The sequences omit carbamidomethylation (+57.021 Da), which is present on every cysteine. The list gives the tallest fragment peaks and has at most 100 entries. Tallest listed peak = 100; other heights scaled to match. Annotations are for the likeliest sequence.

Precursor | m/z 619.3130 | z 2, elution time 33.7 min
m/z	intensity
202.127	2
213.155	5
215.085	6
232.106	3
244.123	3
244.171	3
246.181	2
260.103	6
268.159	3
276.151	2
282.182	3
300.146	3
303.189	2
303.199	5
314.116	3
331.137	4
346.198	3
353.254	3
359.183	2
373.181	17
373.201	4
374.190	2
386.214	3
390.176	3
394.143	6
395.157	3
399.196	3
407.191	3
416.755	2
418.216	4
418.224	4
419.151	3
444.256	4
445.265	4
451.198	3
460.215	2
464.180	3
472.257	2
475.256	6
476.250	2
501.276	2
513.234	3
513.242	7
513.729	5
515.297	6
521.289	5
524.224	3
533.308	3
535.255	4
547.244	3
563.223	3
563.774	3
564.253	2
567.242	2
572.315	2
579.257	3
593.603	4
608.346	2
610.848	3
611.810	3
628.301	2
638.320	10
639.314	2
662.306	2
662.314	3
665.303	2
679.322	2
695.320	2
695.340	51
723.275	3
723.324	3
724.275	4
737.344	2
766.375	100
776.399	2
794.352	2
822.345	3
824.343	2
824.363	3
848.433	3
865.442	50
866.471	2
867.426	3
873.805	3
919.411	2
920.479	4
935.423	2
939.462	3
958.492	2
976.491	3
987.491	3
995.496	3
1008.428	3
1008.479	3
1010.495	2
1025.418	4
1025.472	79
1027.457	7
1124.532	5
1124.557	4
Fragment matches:
m/z 303.199: y3
m/z 418.224: y4
m/z 472.257: b4
m/z 475.256: y5
m/z 513.242: y10(2+)
m/z 638.320: y6
m/z 695.340: y7
m/z 766.375: y8
m/z 865.442: y9
m/z 935.423: b9
m/z 1008.428: y10-NH3
m/z 1025.472: y10
m/z 1124.532: y11
Putative IDs:
* IVCVAGYGDVGK	confident, 99%
Calculated mass: 1236.6173 Da
Mass error: -4.7 ppm
Share of listed intensity explained: 53%
Backbone bonds with an ion: 9 of 11
Protein match: Adenosylhomocysteinase (ahcY, A0ABY6HV84)
Species: Candidatus Lokiarchaeum
Measured neutral mass: 1236.611 Da

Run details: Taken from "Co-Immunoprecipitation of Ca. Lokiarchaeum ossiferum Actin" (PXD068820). Taxon: Candidatus Lokiarchaeum ossiferum. Recorded for this sample: material: formaldehyde-crosslinked cell lysate; treatment: anti-Lokiactin antibody pull-down; extract: immunoprecipitation, on-bead digest. Cleaved with trypsin. Mass spectrometer: timsTOF HT.